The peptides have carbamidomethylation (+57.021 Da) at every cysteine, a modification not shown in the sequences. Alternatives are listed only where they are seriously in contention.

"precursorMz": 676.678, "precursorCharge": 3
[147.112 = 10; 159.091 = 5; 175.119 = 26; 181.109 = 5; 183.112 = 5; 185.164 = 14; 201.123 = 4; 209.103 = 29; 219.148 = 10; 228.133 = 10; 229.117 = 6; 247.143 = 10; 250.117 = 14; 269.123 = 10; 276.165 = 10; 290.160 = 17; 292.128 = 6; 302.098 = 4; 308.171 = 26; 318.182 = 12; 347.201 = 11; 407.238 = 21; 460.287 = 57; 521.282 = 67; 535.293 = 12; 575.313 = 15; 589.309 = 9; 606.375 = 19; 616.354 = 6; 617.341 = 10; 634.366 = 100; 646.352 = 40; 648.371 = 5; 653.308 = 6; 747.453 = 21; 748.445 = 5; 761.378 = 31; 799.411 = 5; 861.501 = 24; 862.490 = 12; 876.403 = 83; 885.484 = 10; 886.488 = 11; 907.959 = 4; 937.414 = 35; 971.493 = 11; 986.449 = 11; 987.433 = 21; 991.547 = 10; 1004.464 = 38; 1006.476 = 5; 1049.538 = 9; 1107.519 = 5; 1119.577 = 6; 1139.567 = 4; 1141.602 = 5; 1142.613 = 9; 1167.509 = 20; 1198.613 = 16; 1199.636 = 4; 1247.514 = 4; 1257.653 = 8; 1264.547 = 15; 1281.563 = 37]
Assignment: HAVVNLINYQDDADLATR, probability 0.99
PTMs: none
Chemical formula: C87H138N26O30
Theoretical neutral mass: 2027.0072 Da
Intensity explained: 71%
Cleavages seen: 16 of 17
Protein match: CTNNB1 (MEDL_30816, A0A8S3S9Q1)
Stretches of unproven order: H1-A2
Labelled peaks: 175.119: y1 | 181.109: a2 | 201.123: internal DL-CO | 209.103: b2 | 228.133: internal NL | 229.117: internal DL | 276.165: y2 | 290.160: b3-H2O | 292.128: internal YQ | 302.098: internal DDA | 308.171: b3 | 347.201: y3 | 407.238: b4 | 460.287: y4 | 521.282: b5 | 575.313: y5 | 606.375: a6 | 616.354: b6-H2O | 617.341: b6-NH3 | 634.366: b6 | 646.352: y6 | 747.453: b7 | 761.378: y7 | 861.501: b8 | 876.403: y8 | 986.449: y9-H2O | 987.433: y9-NH3 | 1004.464: y9 | 1264.547: y11-NH3 | 1281.563: y11

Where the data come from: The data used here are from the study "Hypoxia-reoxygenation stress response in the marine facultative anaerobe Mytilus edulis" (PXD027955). The biological source of the sample is Mytilus edulis. Recorded for this sample: material: digestive gland mitochondria; extract: phosphoprotein enrichment; treatment: normoxic control. The proteins underwent trypsin digestion. Mass spectrometer used: Q Exactive.